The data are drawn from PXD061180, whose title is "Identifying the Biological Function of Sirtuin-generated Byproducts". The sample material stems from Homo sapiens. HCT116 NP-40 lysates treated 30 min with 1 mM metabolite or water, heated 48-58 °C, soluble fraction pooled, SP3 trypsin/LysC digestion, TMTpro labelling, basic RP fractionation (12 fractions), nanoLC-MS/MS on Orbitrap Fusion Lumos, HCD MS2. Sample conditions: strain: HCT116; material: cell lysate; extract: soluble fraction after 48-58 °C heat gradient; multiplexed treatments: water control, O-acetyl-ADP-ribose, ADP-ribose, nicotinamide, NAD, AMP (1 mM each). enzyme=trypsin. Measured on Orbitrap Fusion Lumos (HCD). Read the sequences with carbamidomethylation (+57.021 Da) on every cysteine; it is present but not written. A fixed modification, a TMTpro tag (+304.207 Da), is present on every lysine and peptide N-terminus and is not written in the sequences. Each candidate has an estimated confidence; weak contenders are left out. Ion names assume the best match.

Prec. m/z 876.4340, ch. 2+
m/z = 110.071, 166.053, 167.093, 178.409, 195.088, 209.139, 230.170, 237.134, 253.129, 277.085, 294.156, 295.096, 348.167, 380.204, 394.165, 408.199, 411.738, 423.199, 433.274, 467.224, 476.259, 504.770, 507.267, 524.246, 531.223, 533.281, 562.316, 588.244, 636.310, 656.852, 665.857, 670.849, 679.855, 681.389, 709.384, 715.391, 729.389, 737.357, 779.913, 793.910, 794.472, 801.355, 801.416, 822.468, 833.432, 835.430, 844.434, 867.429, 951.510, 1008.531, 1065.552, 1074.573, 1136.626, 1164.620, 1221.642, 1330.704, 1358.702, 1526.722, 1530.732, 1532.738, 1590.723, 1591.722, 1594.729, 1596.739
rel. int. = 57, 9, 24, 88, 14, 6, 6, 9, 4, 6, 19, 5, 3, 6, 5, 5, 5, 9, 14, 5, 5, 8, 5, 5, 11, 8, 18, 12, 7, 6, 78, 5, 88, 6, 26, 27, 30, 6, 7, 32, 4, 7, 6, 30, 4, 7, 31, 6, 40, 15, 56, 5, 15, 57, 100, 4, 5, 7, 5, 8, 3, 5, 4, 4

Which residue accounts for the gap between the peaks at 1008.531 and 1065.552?
Gap of 57.021 observed, consistent with residue mass 57.021 for glycine (G).

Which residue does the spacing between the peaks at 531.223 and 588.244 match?
Spacing 57.021 -> glycine (G), residue mass 57.021.

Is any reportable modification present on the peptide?
Yes. Mods: oxidation on M13.

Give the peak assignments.
166.053 y1
295.096 y2
394.165 y3
531.223 y4
588.244 y5
801.355 y8
433.274 b1
562.316 b2
709.384 b3
822.468 b4
951.510 b5
1008.531 b6
1065.552 b7
1164.620 b8
1221.642 b9
1358.702 b10
679.855 b10++
729.389 b11++
793.910 b12++
277.085 y2-H2O
467.224 y4-CH4SO
524.246 y5-CH4SO
737.357 y8-CH4SO
670.849 b10-H2O++
681.389 a3
794.472 a4
1136.626 a8
1330.704 a10
844.434 prec-CH4SO++
867.429 prec-H2O++
167.093 int GH-CO
195.088 int GH
209.139 int HV-CO
237.134 int HV
294.156 int VGH
423.199 int GHVE
110.071 imm. H

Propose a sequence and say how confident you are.
- QEFLEGGVGHVEM(ox) 99%

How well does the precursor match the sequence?
The calculated value is m/z 876.4333, and the resulting error is +0.8 ppm.

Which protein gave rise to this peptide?
WD repeat domain phosphoinositide-interacting protein 3 (WDR45B, Q5MNZ6), residues 47 to 59.

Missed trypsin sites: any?
Missed cleavages: none.